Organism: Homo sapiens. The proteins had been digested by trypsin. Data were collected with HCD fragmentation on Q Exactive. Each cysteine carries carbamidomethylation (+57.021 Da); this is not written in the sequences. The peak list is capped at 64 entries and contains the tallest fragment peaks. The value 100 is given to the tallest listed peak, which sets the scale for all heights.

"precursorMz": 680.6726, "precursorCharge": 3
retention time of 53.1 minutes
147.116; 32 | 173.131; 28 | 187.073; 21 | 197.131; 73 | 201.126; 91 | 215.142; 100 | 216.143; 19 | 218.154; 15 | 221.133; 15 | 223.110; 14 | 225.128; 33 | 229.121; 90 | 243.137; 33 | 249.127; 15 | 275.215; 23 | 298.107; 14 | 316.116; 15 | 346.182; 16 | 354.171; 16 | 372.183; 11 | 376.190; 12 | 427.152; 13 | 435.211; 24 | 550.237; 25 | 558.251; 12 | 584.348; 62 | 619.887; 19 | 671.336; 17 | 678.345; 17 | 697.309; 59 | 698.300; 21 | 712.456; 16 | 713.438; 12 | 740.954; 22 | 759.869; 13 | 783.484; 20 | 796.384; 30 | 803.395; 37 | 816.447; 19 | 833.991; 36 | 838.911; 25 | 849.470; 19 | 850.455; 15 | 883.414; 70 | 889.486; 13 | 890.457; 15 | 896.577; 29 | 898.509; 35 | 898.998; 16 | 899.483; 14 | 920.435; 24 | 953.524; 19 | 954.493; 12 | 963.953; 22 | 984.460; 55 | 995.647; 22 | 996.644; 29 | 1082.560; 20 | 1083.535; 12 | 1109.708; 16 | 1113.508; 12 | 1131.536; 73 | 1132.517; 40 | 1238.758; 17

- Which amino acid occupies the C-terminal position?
  K (lysine).

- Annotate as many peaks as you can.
  147.116: y1
173.131: a2
201.126: b2
218.154: y2
346.182: b3-H2O
678.345: y12^2+
759.869: y13^2+
803.395: y14^2+
816.447: y8
838.911: y15^2+
920.435: y16^2+
953.524: y9
963.953: y17^2+
1082.560: y10

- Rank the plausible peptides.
  LSYASYCIEHGDLELAAK
How sure: very high, 99%

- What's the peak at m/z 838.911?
  m/z 838.911 is identified as y15^2+, representing the last 15 residues (ASYCIEHGDLELAAK), charge 2+.

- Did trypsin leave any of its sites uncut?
  Zero missed sites.

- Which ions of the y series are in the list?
  y1, y2, y8, y9, y10, y12, y13, y14, y15, y16 and y17.

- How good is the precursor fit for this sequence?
  m/z calculated: 680.6629. Resulting error: +14.2 ppm.